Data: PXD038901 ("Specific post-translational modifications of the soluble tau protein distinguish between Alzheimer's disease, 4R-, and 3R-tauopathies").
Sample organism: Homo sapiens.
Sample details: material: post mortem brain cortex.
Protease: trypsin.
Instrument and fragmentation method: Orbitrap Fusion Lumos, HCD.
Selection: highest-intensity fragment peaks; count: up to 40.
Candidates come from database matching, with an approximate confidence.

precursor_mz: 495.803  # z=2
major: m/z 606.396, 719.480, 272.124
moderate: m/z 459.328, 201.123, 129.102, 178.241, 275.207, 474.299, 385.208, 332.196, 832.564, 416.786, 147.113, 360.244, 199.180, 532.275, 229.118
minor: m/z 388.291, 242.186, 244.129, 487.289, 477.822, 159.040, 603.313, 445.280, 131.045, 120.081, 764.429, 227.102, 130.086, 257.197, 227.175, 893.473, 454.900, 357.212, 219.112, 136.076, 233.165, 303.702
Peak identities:
ion	m/z
y5	606.396
y6	719.480
b2	272.124
y4	459.328
y1-H2O	129.102
y2	275.207
b3	385.208
internal-IFA	332.196
y7	832.564
y7^2	416.786
y1	147.113
y6^2	360.244
internal-II-CO	199.180
b4	532.275
y3	388.291
internal-IK	242.186
a2	244.129
parent-NH3^2	487.289
b1	159.040
b5	603.313
internal-IIFA	445.280
a1	131.045
imm F	120.081
y1-NH3	130.086
y2-H2O	257.197
internal-II	227.175
a3	357.212
internal-FA	219.112
y5^2	303.702
Potential peptides: {"(+43.01)-DIIFAIKK": "90%"}
Calculated monoisotopic mass: 989.5910 Da
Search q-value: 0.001
Protein: Pyruvate dehydrogenase E1 component subunit beta, mitochondrial (PDHB, P11177)
Protein's organism: Homo sapiens
Order taken from the database: none